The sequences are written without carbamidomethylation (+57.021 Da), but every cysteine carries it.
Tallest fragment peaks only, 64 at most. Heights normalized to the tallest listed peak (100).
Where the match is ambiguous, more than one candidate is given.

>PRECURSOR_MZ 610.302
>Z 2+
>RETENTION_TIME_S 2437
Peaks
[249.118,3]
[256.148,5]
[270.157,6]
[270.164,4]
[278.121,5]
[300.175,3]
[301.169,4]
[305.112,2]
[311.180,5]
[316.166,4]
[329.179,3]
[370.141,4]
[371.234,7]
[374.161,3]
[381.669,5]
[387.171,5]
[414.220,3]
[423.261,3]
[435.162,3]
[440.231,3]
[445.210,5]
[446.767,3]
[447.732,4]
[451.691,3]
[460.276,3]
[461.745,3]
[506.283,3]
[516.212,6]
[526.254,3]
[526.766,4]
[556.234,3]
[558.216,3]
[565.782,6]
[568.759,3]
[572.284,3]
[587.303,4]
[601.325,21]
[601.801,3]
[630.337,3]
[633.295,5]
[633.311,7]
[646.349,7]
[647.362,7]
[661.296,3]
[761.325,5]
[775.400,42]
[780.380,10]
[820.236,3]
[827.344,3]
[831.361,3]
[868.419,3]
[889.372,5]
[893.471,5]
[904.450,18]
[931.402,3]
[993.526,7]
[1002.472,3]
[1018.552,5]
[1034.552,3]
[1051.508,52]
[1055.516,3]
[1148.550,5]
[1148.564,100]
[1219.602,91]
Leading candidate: APFEEWAELK
Match probability: 0.99
Theoretical neutral mass: 1218.5921 Da | Backbone bonds with an ion: 7 of 9 | Protein: FMN-binding nitroreductase family enzyme (CCNA_00327, A0A0H3C5M4) | Species: Caulobacter vibrioides | Order taken from the database: E8-K10
Peak identities:
b3: 316.166
y3-H2O: 371.234
b4: 445.210
y4: 460.276
internal-EEWA: 516.212
y8^2: 526.254
b5-H2O: 556.234
y9-H2O^2: 565.782
precursor-NH3^2: 601.801
y5: 646.349
y6: 775.400
b7: 831.361
y7: 904.450
y8: 1051.508
y9: 1148.564
precursor: 1219.602

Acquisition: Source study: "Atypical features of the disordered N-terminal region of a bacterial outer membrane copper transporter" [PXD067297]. The sample material stems from Caulobacter vibrioides NA1000. The sample: strain: NA1000; medium: PYE. Protein cleavage by trypsin. Run on timsTOF Pro.